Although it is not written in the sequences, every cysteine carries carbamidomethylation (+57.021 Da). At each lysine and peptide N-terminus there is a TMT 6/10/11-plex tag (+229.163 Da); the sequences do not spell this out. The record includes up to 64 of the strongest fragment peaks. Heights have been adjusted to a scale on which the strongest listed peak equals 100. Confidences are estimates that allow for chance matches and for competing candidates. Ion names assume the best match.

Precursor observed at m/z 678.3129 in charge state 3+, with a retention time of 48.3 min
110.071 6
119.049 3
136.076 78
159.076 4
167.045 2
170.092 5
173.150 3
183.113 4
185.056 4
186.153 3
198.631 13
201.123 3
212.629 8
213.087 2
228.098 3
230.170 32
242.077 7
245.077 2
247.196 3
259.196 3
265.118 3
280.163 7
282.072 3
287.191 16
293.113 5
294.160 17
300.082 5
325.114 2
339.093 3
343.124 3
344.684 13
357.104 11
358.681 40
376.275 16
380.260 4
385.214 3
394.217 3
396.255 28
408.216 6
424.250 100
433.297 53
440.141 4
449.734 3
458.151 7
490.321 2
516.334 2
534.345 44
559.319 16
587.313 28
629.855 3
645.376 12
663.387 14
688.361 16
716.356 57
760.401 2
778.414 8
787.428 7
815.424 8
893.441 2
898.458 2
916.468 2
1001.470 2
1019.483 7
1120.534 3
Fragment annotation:
- 376.275: y1 +K
- 433.297: y2 +G
- 534.345: y3 +T
- 663.387: y4 +E
- 778.414: y5 +D
- 893.441: y6 +D
- 287.191: b1 +G
- 424.250: b2 +H
- 212.629: b2++
- 587.313: b3 +Y
- 294.160: b3++
- 716.356: b4 +E
- 358.681: b4++
- 815.424: b5 +V
- 408.216: b5++
- 916.468: b6 +T
- 516.334: y3-H2O
- 645.376: y4-H2O
- 760.401: y5-H2O
- 1019.483: y8-H3PO4
- 1120.534: y9-H3PO4
- 898.458: b6-H2O
- 449.734: b6-H2O++
- 259.196: a1
- 396.255: a2
- 559.319: a3
- 688.361: a4
- 787.428: a5
- 159.076: int. TG
- 183.113: int. VT-H2O
- 201.123: int. VT
- 245.077: int. DE
- 265.118: int. YE-CO
- 293.113: int. YE
- 110.071: H immonium
- 136.076: Y immonium
- 230.170: intact tag
Best hit: GHYEVTGS(+79.97)DDETGK (70%); alternatively GHYEVT(+79.97)GSDDETGK (25%)
Localization is not certain.
Protein match: Neuroblast differentiation-associated protein AHNAK (AHNAK, Q09666)
Protein positions: 5834-5847

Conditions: The sample was sourced from Homo sapiens. Proteolysis: trypsin. Data acquired on Q Exactive.